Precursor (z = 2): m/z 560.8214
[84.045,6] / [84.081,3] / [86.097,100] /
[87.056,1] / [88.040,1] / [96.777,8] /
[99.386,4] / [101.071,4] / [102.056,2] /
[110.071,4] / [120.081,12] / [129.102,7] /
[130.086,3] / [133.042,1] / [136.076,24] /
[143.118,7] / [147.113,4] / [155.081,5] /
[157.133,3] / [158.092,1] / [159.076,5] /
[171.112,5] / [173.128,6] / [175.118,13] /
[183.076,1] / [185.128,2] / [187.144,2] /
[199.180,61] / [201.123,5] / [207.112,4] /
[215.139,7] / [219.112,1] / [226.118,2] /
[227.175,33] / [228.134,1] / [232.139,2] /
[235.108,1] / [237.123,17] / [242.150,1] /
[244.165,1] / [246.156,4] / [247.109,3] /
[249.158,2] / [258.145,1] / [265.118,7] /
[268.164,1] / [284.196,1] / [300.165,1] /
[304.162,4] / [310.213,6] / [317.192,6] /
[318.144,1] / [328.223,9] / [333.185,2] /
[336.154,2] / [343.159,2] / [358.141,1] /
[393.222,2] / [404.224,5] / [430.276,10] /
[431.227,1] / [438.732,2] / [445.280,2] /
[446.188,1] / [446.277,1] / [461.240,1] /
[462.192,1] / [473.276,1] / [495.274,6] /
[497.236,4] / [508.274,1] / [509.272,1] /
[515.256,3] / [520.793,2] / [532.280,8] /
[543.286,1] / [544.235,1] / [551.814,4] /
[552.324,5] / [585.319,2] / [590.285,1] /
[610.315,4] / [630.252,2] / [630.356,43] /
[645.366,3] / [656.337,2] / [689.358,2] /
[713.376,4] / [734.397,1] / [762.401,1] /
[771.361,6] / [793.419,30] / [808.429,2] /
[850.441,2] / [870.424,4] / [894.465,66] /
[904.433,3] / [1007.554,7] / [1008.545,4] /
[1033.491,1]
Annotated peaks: {"imm. L/I": 86.10, "y8": 894.47, "a2": 199.18, "y6": 630.36, "b2": 227.18, "y7": 793.42, "imm. Y": 136.08, "internal-TY-CO": 237.12, "y1": 175.12, "y4": 430.28, "b3": 328.22, "internal-TY": 265.12, "y9": 1007.55, "internal-LT": 215.14, "b3-H2O": 310.21, "y3": 317.19, "y9-H2O 2+": 495.27, "imm. E-H2O": 84.05, "precursor-H2O 2+": 551.81, "y2": 246.16, "internal-YA-CO": 207.11, "internal-LA-CO": 157.13, "internal-TY-H2O": 247.11, "y8-H2O 2+": 438.73, "internal-LT-CO": 187.14, "imm. E": 102.06, "internal-LA": 185.13, "internal-TYA": 336.15, "b4-H2O": 473.28, "y1-NH3": 158.09, "internal-YA": 235.11, "y3-NH3": 300.17, "internal-TYA-H2O": 318.14}
Sequence: LLTYAELAAR, probability 99%
Modifications: none; Molecular formula: C51H85N13O15; Matched intensity: 71%; Residues the ladder does not order: A5-E6

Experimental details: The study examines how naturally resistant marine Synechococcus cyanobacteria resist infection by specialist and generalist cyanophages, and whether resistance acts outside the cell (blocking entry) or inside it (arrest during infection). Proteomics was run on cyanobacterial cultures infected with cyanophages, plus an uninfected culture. Digestion enzyme: trypsin. Fragmentation by HCD; spectra measured on Q Exactive.